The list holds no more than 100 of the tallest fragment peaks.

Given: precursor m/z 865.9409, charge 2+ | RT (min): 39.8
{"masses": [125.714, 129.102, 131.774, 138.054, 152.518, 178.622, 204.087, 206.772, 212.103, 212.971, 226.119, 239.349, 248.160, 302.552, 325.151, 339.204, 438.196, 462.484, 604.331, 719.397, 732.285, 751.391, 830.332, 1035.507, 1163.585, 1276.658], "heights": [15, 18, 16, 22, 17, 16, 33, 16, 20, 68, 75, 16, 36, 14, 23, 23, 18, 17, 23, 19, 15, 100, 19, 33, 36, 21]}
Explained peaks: 248.160 = y2 +TK; 604.331 = y5 +NLE; 1035.507 = y9; 1163.585 = y10 +Q; 1276.658 = y11 +I; 751.391 = y13++ +PQ; 129.102 = y1-H2O; 212.103 = b2-H2O; 438.196 = b4-NH3; 339.204 = int PQI
ID: QTPQIQGNM[Oxidation]INLETK [fairly confident]
PTMs: oxidation on M9
Elemental formula: C72H123N21O26S
Calculated monoisotopic mass: 1729.8669 Da
Error: +0.2 ppm
Protein match: Solute carrier family 15 member 2 (SLC15A2, A0AAA9TAB7)
Measured neutral mass: 1729.867 Da
Order taken from the database: Q1-T2, P3-Q4, G7-I10, N11-E13, T14-K15

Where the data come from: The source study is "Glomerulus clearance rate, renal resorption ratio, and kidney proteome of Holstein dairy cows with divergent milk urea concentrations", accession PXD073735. Sample species: Bos taurus. Sample conditions: strain: German Holstein; material: kidney cortex and medulla; medium: total mixed ration, 15% crude protein. Protease for the digest: trypsin. Acquisition instrument: Q Exactive HF.